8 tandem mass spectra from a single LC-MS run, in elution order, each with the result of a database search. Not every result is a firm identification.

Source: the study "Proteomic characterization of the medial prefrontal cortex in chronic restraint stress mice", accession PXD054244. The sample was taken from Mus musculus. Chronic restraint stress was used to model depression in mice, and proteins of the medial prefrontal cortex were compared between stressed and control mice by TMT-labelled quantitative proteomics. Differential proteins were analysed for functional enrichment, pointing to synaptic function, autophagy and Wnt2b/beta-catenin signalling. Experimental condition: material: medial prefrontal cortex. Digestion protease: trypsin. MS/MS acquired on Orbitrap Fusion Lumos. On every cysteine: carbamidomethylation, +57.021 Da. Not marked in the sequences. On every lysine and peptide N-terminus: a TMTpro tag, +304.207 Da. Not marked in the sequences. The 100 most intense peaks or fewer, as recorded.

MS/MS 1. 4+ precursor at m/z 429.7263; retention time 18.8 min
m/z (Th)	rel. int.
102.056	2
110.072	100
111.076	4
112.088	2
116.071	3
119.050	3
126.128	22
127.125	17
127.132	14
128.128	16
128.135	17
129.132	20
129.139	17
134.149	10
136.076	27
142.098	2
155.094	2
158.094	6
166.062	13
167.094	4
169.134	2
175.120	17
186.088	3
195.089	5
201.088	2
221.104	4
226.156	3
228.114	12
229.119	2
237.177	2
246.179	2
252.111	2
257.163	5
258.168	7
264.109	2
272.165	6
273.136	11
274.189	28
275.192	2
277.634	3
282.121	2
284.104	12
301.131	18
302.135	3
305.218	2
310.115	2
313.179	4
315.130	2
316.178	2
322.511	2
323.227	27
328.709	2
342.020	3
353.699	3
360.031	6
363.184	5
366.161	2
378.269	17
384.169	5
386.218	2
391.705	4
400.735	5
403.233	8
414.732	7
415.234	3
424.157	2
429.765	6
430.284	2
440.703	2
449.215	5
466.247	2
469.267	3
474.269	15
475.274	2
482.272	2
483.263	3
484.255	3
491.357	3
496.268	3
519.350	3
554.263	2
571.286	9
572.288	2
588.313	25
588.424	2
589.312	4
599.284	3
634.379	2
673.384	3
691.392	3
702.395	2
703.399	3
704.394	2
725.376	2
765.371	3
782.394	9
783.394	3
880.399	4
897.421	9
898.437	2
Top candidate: no confident match

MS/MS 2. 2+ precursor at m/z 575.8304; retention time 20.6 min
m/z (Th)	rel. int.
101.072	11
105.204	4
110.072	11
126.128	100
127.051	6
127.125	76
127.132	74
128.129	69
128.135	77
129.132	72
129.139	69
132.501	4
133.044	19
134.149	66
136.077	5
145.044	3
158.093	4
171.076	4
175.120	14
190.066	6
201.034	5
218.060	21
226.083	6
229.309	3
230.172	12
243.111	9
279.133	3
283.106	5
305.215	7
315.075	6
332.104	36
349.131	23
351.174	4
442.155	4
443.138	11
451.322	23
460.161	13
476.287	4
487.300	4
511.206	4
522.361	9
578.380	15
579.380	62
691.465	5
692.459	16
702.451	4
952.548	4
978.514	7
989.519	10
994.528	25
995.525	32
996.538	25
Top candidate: unknown

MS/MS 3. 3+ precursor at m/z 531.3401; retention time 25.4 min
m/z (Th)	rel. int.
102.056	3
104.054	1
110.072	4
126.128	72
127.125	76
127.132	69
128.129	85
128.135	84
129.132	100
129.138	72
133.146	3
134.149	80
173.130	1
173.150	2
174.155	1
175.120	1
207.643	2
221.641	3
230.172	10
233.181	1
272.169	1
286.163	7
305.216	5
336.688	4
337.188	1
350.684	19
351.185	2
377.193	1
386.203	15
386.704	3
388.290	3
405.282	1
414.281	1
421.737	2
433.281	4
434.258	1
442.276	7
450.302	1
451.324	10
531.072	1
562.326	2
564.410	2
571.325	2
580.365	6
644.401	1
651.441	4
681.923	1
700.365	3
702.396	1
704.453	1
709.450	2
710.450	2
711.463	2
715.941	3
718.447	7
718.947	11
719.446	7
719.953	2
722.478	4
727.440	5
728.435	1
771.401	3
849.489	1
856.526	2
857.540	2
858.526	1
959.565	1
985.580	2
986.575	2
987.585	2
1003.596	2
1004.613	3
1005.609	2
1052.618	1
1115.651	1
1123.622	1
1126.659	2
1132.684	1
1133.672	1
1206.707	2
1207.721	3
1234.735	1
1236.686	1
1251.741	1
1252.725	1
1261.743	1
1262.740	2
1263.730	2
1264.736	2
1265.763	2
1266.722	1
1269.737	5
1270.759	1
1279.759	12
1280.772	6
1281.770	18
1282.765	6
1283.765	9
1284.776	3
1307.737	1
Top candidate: unidentified

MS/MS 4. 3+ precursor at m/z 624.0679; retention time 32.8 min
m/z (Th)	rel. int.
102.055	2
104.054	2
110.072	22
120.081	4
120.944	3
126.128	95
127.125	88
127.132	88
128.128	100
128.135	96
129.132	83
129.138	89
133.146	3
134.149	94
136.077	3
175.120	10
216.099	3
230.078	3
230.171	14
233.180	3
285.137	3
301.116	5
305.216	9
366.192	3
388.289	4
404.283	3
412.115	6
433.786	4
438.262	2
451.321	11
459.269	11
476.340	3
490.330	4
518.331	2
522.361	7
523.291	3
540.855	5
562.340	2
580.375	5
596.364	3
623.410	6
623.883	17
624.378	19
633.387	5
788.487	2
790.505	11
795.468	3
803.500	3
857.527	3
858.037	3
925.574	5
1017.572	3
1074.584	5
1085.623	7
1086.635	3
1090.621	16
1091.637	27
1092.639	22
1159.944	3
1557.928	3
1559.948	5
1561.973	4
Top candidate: KELTPLEK [likely]
Peak identities: 102.055 is imm. E | 126.128 is reporter | 127.125 is reporter | 127.132 is reporter | 128.128 is reporter | 128.135 is reporter | 129.132 is reporter | 129.138 is reporter | 133.146 is reporter | 134.149 is reporter | 305.216 is cleaved tag | 433.786 is b2 2+ | 451.321 is y1 | 490.330 is b3 2+ | 540.855 is b4 2+ | 580.375 is b5-H2O 2+ | 790.505 is y4

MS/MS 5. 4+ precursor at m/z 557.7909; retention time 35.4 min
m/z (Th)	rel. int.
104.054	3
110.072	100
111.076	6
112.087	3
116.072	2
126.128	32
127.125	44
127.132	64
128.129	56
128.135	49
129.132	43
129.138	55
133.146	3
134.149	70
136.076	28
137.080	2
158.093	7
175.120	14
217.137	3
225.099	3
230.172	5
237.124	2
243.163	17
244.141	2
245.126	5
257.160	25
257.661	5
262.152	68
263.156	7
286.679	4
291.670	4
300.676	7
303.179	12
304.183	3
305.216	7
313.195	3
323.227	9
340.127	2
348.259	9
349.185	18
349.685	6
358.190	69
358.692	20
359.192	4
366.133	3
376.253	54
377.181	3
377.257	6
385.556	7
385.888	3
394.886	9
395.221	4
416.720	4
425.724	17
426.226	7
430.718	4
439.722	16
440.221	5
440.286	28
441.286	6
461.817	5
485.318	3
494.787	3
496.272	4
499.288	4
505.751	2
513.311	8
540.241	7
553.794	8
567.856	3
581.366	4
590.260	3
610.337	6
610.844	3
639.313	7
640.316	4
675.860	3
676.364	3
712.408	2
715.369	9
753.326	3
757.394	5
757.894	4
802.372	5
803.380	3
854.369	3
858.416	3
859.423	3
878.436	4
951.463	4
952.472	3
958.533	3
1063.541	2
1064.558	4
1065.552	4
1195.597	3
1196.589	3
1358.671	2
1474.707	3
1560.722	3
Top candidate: unknown

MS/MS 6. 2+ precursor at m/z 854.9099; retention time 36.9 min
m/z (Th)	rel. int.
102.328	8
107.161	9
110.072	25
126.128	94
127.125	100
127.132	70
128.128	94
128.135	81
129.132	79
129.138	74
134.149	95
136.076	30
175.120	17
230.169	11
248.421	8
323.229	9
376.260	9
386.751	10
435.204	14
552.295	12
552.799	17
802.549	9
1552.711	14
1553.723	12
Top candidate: none found

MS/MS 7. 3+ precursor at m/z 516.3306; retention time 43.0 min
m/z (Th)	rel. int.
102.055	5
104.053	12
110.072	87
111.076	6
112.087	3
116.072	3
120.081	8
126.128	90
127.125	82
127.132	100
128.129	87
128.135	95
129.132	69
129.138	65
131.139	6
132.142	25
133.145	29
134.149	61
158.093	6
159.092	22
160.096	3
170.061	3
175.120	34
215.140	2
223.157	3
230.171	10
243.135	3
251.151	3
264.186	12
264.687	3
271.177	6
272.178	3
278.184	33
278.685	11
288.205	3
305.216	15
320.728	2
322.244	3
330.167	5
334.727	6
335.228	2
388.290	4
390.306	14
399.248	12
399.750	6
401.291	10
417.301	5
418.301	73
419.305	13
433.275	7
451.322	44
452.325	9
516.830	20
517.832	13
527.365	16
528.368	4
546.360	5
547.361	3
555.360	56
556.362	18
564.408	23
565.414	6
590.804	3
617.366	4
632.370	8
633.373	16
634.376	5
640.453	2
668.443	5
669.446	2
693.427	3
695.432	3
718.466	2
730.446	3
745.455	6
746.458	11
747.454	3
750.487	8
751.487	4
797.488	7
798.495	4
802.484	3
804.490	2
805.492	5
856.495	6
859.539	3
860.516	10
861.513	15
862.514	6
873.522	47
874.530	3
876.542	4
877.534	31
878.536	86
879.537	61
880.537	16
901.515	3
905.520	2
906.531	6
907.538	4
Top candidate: LHIEWIK [toss-up]
Peak identities: 102.055 is imm. E | 110.072 is imm. H | 111.076 is imm. H isotope | 126.128 is reporter | 127.125 is reporter | 127.132 is reporter | 128.129 is reporter | 128.135 is reporter | 129.132 is reporter | 129.138 is reporter | 131.139 is reporter | 132.142 is reporter | 133.145 is reporter | 134.149 is reporter | 159.092 is imm. W | 160.096 is imm. W isotope | 215.140 is internal-IE-CO | 223.157 is internal-HI-CO | 243.135 is internal-IE | 251.151 is internal-HI | 278.184 is b2 2+ | 278.685 is b2 2+ isotope | 305.216 is cleaved tag | 334.727 is b3 2+ | 335.228 is b3 2+ isotope | 390.306 is a1 | 399.248 is b4 2+ | 399.750 is b4 2+ isotope | 418.301 is b1 | 419.305 is b1 isotope | 451.322 is y1 | 452.325 is y1 isotope | 527.365 is a2 | 528.368 is a2 isotope | 555.360 is b2 | 556.362 is b2 isotope | 564.408 is y2 | 565.414 is y2 isotope | 640.453 is a3 | 668.443 is b3 | 669.446 is b3 isotope | 750.487 is y3 | 751.487 is y3 isotope | 797.488 is b4 | 798.495 is b4 isotope | 861.513 is y4-H2O | 862.514 is y4-H2O isotope

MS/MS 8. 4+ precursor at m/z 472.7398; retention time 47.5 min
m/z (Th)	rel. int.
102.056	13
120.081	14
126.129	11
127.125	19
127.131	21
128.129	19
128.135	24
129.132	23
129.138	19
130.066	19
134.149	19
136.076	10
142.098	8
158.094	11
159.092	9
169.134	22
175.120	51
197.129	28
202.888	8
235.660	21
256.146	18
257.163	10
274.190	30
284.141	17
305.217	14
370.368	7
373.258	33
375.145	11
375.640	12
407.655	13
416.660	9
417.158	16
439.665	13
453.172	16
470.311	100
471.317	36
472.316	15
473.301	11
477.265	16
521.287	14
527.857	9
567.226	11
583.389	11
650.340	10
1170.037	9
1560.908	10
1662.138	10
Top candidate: none found